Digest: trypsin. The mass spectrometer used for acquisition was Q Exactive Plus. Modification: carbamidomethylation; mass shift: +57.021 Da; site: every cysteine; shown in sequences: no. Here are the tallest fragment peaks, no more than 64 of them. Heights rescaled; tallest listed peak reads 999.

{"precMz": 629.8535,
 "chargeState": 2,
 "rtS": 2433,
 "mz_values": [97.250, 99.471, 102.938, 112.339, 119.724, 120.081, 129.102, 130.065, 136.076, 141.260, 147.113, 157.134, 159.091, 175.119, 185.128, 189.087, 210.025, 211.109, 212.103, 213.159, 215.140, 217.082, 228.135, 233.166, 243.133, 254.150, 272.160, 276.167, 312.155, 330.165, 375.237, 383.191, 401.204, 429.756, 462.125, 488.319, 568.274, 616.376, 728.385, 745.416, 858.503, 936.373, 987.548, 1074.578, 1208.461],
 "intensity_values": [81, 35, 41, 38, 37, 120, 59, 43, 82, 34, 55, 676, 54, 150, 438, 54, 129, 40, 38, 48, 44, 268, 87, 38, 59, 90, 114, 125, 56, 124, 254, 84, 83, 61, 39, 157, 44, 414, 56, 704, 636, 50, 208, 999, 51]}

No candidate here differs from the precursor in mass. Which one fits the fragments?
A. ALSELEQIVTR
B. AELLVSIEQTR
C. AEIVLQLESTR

ALSELEQIVTR, choice A.

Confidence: 0.99
Ions assigned: 1074.578: y9, 745.416: y6, 157.134: a2, 858.503: y7, 185.128: b2, 616.376: y5, 217.082: SE internal, 375.237: y3, 987.548: y8, 488.319: y4, 175.119: y1, 276.167: y2, 330.165: LSE internal, 272.160: b3, 254.150: b3-H2O, 383.191: b4-H2O, 401.204: b4, 429.756: y7++, 243.133: EL internal, 312.155: LSE-H2O internal, 189.087: SE-CO internal, 213.159: IV internal, 215.140: EL-CO internal